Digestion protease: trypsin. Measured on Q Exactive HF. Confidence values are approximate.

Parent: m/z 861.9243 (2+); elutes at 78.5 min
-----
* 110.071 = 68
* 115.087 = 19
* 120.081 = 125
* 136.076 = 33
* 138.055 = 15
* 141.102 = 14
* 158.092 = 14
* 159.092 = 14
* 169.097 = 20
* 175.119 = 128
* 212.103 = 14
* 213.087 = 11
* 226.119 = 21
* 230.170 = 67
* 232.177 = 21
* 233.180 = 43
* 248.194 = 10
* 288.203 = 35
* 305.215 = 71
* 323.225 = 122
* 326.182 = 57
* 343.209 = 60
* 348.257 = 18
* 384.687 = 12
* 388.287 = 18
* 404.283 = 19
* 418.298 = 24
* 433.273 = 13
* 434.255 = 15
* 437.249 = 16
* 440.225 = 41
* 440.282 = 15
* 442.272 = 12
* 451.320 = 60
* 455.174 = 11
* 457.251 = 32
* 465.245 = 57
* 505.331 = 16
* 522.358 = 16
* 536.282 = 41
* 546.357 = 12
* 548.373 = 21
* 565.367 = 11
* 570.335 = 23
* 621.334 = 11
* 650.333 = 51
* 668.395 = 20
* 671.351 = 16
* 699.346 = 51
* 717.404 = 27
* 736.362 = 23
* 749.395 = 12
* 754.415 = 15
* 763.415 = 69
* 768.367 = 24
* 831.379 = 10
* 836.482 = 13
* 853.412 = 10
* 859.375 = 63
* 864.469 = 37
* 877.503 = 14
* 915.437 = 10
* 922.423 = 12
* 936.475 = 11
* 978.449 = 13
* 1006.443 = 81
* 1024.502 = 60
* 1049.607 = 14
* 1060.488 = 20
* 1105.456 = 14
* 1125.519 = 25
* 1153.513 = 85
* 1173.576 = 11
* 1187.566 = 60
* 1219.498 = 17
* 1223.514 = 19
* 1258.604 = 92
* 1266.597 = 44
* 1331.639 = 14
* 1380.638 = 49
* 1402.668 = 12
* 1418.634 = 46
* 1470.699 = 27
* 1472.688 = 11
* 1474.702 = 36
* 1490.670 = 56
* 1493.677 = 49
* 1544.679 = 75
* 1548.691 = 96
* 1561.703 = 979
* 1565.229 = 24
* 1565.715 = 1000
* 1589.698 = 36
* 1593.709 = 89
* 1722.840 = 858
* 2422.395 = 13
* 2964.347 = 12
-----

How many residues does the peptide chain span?
Length: 11 residues.

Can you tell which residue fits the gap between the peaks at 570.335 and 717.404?
That is a gap of 147.069, so it matches phenylalanine (F) (residue mass 147.068).

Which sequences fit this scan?
[TMTpro]-C[Carbamidomethyl]AYC[Carbamidomethyl]FFLNPAR [0.99]

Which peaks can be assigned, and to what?
120.081 → immonium F
136.076 → immonium Y
158.092 → y(1)-NH3
175.119 → y(1)
305.215 → tag ion
326.182 → y(3)-NH3
343.209 → y(3)
437.249 → a(1)
440.225 → y(4)-NH3
455.174 → int C[Carbamidomethyl]FF
457.251 → y(4)
465.245 → b(1)
536.282 → b(2)
570.335 → y(5)
671.351 → a(3)
699.346 → b(3)
717.404 → y(6)
831.379 → a(4)
853.412 → prec-NH3++
859.375 → b(4)
864.469 → y(7)
978.449 → a(5)
1006.443 → b(5)
1024.502 → y(8)
1125.519 → a(6)
1153.513 → b(6)
1187.566 → y(9)
1258.604 → y(10)
1266.597 → b(7)
1380.638 → b(8)
1722.840 → prec